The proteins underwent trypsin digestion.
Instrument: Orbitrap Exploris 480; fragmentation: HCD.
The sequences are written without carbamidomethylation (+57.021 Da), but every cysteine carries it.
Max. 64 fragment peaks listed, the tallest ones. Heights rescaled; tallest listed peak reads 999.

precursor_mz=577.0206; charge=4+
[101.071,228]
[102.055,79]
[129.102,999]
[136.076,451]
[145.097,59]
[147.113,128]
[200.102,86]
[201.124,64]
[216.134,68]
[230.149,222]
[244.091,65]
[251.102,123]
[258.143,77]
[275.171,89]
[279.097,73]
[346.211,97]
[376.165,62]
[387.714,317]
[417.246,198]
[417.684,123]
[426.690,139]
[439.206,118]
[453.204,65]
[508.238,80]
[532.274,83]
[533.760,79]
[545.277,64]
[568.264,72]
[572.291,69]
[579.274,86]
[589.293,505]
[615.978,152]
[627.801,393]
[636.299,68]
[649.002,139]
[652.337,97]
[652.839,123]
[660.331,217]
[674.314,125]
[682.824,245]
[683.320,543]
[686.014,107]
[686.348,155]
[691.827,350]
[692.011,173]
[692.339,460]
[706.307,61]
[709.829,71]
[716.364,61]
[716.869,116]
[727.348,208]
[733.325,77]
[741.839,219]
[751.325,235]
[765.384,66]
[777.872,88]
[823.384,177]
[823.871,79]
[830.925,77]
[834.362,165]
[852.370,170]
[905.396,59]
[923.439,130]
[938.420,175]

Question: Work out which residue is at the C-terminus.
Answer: Lysine, written K.

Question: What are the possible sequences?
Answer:
- TKDYAGDTAQTSKDYAGDAAQK: 99%

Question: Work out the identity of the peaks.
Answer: imm Q = 101.071 | y1-H2O = 129.102 | imm Y = 136.076 | y1 = 147.113 | int(AQ) = 200.102 | int(SK) = 216.134 | b2 = 230.149 | int(AGD) = 244.091 | int(DY-CO) = 251.102 | y2-NH3 = 258.143 | y2 = 275.171 | int(DY) = 279.097 | y3 = 346.211 | b7 2+ = 376.165 | y4 = 417.246 | b8-H2O 2+ = 417.684 | b8 2+ = 426.690 | b9-H2O 2+ = 453.204 | b4 = 508.238 | y5 = 532.274 | y10 2+ = 533.760 | b5 = 579.274 | y6 = 589.293 | y12 2+ = 627.801 | b6 = 636.299 | y7 = 660.331 | y13-H2O 2+ = 682.824 | y13-NH3 2+ = 683.320 | y13 2+ = 691.827 | y14 2+ = 727.348 | b14 2+ = 741.839 | b7 = 751.325 | y15 2+ = 777.872 | y8 = 823.384 | b8-H2O = 834.362 | b8 = 852.370 | b9-H2O = 905.396 | y9 = 938.420

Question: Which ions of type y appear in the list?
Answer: y1, y2, y3, y4, y5, y6, y7, y8, y9, y10, y12, y13, y14 and y15.

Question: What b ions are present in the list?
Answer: b2, b4, b5, b6, b7, b8 and b14.

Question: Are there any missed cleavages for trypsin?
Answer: 2 skipped, after K2 and K13.

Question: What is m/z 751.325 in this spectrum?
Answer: The identity of the m/z 751.325 peak is b7: the first 7 residues (TKDYAGD), charge 1+.